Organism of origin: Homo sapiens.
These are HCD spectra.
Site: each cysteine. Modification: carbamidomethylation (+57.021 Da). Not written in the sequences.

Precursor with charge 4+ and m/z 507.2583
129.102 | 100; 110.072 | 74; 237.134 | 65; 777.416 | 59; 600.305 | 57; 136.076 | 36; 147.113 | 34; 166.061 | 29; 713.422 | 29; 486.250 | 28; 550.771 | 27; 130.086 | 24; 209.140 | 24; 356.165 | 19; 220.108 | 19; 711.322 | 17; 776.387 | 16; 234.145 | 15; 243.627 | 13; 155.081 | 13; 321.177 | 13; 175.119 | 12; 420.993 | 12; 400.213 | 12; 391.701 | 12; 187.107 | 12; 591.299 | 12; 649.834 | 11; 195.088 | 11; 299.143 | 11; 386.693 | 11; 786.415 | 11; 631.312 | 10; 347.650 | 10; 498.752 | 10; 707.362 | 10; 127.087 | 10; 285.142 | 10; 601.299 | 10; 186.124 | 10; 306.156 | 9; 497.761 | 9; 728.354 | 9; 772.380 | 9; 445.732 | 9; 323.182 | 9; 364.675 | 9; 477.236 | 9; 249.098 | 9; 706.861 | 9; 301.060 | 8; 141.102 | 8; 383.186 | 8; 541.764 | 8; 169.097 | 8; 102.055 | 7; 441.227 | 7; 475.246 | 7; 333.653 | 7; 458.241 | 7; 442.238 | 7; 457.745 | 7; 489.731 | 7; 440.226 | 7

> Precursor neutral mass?
Multiplying (m/z − 1.00728) by 4 gives a neutral mass of 2025.004 Da.

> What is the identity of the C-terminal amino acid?
It is lysine (K).

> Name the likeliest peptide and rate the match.
KGHYQNVVEVREEHSSK (prob. 0.99)

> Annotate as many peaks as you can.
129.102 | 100 [y1-H2O]; 110.072 | 74 [imm H]; 237.134 | 65 [unknown]; 777.416 | 59 [unknown]; 600.305 | 57 [y10++]; 136.076 | 36 [imm Y]; 147.113 | 34 [y1]; 166.061 | 29 [unknown]; 713.422 | 29 [unknown]; 486.250 | 28 [b4]; 550.771 | 27 [y9++]; 130.086 | 24 [y1-NH3]; 209.140 | 24 [unknown]; 356.165 | 19 [b6-NH3++]; 220.108 | 19 [unknown]; 711.322 | 17 [b6-NH3]; 776.387 | 16 [b13-NH3++]; 234.145 | 15 [y2]; 243.627 | 13 [b4++]; 155.081 | 13 [unknown]; 321.177 | 13 [y3]; 175.119 | 12 [unknown]; 420.993 | 12 [unknown]; 400.213 | 12 [unknown]; 391.701 | 12 [unknown]; 187.107 | 12 [unknown]; 591.299 | 12 [y10-H2O++]; 649.834 | 11 [y11++]; 195.088 | 11 [internal GH]; 299.143 | 11 [b5-NH3++]; 386.693 | 11 [unknown]; 786.415 | 11 [unknown]; 631.312 | 10 [unknown]; 347.650 | 10 [unknown]; 498.752 | 10 [unknown]; 707.362 | 10 [y12++ isotope]; 127.087 | 10 [unknown]; 285.142 | 10 [y5-H2O++]; 601.299 | 10 [unknown]; 186.124 | 10 [b2]; 306.156 | 9 [b3-NH3]; 497.761 | 9 [unknown]; 728.354 | 9 [b6]; 772.380 | 9 [unknown]; 445.732 | 9 [unknown]; 323.182 | 9 [b3]; 364.675 | 9 [b6++]; 477.236 | 9 [unknown]; 249.098 | 9 [unknown]; 706.861 | 9 [y12++]; 301.060 | 8 [unknown]; 141.102 | 8 [unknown]; 383.186 | 8 [unknown]; 541.764 | 8 [y9-H2O++]; 169.097 | 8 [b2-NH3]; 102.055 | 7 [imm E]; 441.227 | 7 [unknown]; 475.246 | 7 [unknown]; 333.653 | 7 [unknown]; 458.241 | 7 [y4]; 442.238 | 7 [unknown]; 457.745 | 7 [unknown]; 489.731 | 7 [unknown]; 440.226 | 7 [y4-H2O]

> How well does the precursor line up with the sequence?
Calculation gives m/z 507.2580, hence an error of +0.6 ppm.

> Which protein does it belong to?
Semenogelin-1 (SEMG1, P04279), residues 217 to 233.